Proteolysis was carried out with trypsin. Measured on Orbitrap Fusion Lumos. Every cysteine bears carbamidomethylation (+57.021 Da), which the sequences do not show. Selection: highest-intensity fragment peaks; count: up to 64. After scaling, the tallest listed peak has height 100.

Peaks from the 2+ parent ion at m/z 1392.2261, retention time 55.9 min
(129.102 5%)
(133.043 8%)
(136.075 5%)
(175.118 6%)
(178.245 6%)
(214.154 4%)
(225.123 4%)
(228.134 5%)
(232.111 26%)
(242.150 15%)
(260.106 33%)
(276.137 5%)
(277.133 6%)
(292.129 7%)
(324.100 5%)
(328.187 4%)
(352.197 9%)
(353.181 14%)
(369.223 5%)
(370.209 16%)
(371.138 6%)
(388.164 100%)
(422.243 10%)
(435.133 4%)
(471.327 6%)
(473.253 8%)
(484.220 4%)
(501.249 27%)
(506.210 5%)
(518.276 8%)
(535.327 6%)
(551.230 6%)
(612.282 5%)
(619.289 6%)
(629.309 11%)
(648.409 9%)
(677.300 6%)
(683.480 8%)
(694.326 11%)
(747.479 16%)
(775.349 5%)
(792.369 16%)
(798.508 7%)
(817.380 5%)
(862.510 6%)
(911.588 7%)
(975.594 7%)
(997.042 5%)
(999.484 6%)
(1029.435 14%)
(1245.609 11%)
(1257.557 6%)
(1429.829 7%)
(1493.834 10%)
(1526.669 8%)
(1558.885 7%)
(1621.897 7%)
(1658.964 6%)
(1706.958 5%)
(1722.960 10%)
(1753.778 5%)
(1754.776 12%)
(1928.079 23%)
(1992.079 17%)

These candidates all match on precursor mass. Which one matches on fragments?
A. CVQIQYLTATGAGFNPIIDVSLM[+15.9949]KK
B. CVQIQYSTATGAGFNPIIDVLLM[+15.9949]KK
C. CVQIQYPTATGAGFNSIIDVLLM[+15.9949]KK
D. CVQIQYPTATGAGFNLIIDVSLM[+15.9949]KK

The answer is C. How many b and y ions does each candidate match? 8 for A, 12 for B, 14 for C and 11 for D.

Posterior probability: 99%
Annotated peaks: 388.164 (b(3)), 260.106 (b(2)), 501.249 (b(4)), 232.111 (a(2)), 1928.079 (y(19)-CH4SO), 1992.079 (y(19)), 370.209 (int(QIQ)), 747.479 (y(6)), 792.369 (b(6)), 242.150 (int(QI)), 629.309 (b(5)), 1493.834 (y(13)), 422.243 (y(3)), 648.409 (y(5)), 683.480 (y(6)-CH4SO), 473.253 (a(4)), 133.043 (a(1)), 798.508 (y(7)-CH4SO), 975.594 (y(8)), 292.129 (int(QY)), 1621.897 (y(15)), 911.588 (y(8)-CH4SO), 371.138 (b(3)-NH3), 471.327 (y(4)-CH4SO), 535.327 (y(4)), 862.510 (y(7)), 228.134 (int(VQ)), 775.349 (b(6)-NH3), 136.075 (immonium Y), 276.137 (int(M[+15.9949]K)), 129.102 (y(1)-H2O), 612.282 (b(5)-NH3), 214.154 (int(QI-CO)), 328.187 (int(IDV)), 484.220 (b(4)-NH3)